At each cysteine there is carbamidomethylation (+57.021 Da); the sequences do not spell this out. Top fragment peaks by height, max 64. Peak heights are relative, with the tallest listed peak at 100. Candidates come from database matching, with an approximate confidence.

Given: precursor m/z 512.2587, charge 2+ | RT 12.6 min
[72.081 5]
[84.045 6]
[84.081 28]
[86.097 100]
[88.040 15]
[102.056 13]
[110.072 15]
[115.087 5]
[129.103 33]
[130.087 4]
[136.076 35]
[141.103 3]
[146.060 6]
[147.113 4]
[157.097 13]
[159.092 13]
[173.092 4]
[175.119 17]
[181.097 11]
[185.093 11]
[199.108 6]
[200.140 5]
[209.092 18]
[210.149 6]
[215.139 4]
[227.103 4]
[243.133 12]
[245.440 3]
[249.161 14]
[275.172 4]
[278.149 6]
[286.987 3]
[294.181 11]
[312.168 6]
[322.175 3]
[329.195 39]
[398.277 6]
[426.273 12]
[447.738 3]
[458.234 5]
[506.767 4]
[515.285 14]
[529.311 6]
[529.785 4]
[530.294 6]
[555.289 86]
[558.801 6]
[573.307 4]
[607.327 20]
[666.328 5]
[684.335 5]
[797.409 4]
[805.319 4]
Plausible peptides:
1. EPLEPEPGR (99%)
Mods: none | Precursor error: -0.4 ppm | Protein: Prolyl hydroxylase EGLN2 (EGLN2, Q96KS0) | Position in protein: 23-31 | Stretches of unproven order: P7-G8
Ion assignments: 84.045: immonium E-H2O, 86.097: immonium L/I, 102.056: a1, 175.119: y1, 199.108: a2, 209.092: b2-H2O, 215.139: LE-CO internal, 227.103: b2, 243.133: LE internal, 278.149: y5++, 312.168: y3-NH3, 322.175: b3-H2O, 329.195: y3, 447.738: y8++, 458.234: y4, 555.289: y5, 666.328: y6-H2O, 684.335: y6, 797.409: y7

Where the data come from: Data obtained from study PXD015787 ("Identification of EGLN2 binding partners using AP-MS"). The sample comes from Homo sapiens. The sample: material: cell lysate GST pull-down; extract: GST affinity purification, tryptic peptides. The sample was digested using trypsin. Spectra were acquired by HCD fragmentation; the instrument was Q Exactive.